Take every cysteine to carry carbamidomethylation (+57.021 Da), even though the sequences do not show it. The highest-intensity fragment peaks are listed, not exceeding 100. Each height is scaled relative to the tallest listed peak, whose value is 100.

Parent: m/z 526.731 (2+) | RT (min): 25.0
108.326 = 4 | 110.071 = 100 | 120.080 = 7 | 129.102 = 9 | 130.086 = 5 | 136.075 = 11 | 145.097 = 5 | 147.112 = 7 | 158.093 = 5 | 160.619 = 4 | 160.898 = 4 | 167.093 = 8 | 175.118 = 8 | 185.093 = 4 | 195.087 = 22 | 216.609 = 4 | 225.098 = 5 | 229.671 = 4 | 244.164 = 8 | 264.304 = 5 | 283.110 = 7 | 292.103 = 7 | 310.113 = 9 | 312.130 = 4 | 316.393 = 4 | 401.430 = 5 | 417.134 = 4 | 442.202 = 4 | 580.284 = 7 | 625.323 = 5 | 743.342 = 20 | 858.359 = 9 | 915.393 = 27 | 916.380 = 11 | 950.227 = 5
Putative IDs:
#1 HGDYSFNGR (99%)
PTMs: none; Matched intensity: 68%; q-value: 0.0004; Protein: Succinate dehydrogenase assembly factor 4, mitochondrial (DASC09_054530, A0AAV5QVI5); Location: 131-139
Annotated peaks:
mz,ion
110.07,imm(H)
915.39,y8
195.09,b2
743.34,y6
136.08,imm(Y)
858.36,y7
310.11,b3
167.09,a2
175.12,y1
580.28,y5
120.08,imm(F)
292.10,b3-H2O
158.09,y1-NH3

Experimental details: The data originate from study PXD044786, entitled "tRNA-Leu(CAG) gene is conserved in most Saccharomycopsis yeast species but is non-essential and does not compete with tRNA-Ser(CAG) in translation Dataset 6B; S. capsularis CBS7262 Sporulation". organism=Saccharomycopsis capsularis. The digestion used trypsin. Fragmentation: HCD; instrument: Q Exactive.